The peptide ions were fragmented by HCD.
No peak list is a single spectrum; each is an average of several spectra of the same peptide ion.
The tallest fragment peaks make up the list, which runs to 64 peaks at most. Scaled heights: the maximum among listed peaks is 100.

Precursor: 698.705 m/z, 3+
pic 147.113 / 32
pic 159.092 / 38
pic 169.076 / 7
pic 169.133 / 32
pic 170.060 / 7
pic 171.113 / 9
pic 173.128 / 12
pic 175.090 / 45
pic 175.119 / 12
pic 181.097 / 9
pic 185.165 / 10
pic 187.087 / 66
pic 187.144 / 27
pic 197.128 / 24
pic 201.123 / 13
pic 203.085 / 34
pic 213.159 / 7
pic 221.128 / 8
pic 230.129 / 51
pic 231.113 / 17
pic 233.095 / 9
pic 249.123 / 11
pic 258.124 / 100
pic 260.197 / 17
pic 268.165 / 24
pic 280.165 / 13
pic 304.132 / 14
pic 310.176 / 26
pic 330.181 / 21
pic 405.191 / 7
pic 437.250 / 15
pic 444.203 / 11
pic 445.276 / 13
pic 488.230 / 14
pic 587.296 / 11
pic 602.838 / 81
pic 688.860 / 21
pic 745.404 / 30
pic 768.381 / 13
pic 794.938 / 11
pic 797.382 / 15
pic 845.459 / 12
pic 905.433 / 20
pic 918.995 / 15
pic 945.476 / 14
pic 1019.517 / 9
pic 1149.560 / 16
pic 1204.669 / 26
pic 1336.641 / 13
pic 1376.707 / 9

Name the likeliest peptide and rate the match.
AWFTVLGDPLTRYEGQIK
Posterior probability: 99%

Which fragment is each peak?
* 147.11 = y1
* 260.20 = y2
* 445.28 = y4
* 1204.67 = y10
* 602.84 = y10²⁺
* 1376.71 = y12
* 688.86 = y12²⁺
* 745.40 = y13²⁺
* 794.94 = y14²⁺
* 845.46 = y15²⁺
* 919.00 = y16²⁺
* 258.12 = b2
* 405.19 = b3
* 488.23 = b4-H2O
* 587.30 = b5-H2O
* 230.13 = a2
* 171.11 = internal LG
* 173.13 = internal TV-CO
* 185.17 = internal VL-CO
* 201.12 = internal TV
* 213.16 = internal VL
* 221.13 = internal FT-CO
* 231.11 = internal FT-H2O
* 249.12 = internal FT
* 159.09 = immonium W

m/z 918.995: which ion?
That peak, m/z 918.995, is y16²⁺: the last 16 residues (FTVLGDPLTRYEGQIK), charge 2+.